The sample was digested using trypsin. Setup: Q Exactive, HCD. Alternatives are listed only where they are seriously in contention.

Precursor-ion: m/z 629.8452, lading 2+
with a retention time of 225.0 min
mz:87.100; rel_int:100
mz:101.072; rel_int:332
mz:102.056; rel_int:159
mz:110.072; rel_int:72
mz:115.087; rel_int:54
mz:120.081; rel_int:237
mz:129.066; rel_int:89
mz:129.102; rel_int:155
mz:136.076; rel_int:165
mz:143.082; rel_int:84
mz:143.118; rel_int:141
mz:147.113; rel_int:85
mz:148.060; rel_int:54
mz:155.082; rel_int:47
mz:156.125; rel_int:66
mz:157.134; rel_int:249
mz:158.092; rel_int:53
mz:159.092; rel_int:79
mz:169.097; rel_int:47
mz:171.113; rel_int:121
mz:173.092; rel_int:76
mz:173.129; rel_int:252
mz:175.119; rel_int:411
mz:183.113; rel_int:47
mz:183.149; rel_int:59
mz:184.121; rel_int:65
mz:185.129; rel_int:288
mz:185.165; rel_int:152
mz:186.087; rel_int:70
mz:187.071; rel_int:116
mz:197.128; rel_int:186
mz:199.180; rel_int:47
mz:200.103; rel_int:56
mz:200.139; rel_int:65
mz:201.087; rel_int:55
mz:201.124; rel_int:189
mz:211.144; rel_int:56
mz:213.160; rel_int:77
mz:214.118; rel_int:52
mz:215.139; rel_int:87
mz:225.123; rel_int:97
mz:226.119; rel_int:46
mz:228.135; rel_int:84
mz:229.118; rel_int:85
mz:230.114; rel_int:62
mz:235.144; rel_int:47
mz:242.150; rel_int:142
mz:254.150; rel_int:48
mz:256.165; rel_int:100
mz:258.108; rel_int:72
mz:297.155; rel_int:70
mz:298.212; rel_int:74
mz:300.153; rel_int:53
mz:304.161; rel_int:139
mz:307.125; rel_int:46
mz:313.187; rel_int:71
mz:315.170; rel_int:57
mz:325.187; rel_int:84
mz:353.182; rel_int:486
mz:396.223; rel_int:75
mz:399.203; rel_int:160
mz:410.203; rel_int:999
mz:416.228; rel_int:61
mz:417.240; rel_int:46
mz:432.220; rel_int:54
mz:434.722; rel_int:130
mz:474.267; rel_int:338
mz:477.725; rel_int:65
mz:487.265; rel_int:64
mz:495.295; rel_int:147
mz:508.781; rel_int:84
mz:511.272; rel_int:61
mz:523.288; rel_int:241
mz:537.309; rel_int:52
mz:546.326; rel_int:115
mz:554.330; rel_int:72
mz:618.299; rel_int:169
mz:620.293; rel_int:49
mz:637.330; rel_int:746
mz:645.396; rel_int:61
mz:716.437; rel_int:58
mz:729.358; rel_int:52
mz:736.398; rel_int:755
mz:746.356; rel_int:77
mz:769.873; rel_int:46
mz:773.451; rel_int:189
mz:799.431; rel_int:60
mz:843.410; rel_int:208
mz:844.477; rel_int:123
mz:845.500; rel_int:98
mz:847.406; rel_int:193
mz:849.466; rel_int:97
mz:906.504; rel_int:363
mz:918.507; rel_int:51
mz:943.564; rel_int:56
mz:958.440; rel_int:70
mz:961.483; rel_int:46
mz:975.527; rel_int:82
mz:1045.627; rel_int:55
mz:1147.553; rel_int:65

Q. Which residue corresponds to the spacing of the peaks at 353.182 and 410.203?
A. For a gap of 57.021, the match is glycine (G), with residue mass 57.021.

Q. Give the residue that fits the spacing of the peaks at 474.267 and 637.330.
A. Peak-to-peak difference 163.063; matches tyrosine (Y), residue mass 163.063.

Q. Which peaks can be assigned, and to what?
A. y1+ (175.119); y2+ (304.161); y4+ (474.267); y5+ (637.330); y6+ (736.398); y8+ (906.504); b2+ (225.123); b3+ (353.182); b4+ (410.203); b5+ (523.288); y1-NH3+ (158.092); y9-H2O++ (508.781); a2+ (197.128); a3+ (325.187); a5+ (495.295); int. GLE (300.153); imm(Q) (101.072); imm(E) (102.056); imm(Y) (136.076)

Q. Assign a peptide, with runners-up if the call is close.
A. [-17.0265]-QLQGLVYGLER
Confidence: secure, 99%
Lower-ranked matches: none

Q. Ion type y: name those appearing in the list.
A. y1, y2, y4, y5, y6 and y8.

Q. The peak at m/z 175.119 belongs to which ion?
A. Ion: y1+. m/z: 175.119. Corresponds to the last residue (R), charge 1+.

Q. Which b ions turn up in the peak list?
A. b2, b3, b4 and b5.